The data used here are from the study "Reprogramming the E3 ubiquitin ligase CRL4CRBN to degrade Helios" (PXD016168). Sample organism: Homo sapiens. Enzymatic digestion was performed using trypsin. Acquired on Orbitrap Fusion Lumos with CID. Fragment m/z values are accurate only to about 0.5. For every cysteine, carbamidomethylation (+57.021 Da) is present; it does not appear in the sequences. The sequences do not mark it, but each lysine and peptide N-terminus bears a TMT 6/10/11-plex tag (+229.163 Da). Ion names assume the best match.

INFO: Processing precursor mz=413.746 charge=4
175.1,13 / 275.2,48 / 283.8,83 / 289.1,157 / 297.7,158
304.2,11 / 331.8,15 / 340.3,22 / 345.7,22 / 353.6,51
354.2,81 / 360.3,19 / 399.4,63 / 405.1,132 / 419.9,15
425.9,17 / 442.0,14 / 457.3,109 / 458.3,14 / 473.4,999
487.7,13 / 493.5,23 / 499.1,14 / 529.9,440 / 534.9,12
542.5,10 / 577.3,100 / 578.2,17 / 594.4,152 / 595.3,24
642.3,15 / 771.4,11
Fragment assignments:
mz,ion
473.4,y7^2
529.9,y8^2
353.6,y8^3
457.3,b2
594.4,b3
297.7,b3^2
354.2,b4^2
493.5,b10^3
577.3,b3-NH3
458.3,b2 M+1
578.2,b3-NH3 M+1
595.3,b3 M+1
Peptide candidates:
1. LNHIFRPQIER (secure, 99%)
Modifications: only the fixed ones | Elemental formula: C72[13C]4H123N22[15N]O18 | Theoretical neutral mass: 1650.9521 Da | Matched intensity: 75% | Cleavages seen: 4 of 10 | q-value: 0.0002 | Observed mass: 1650.955 Da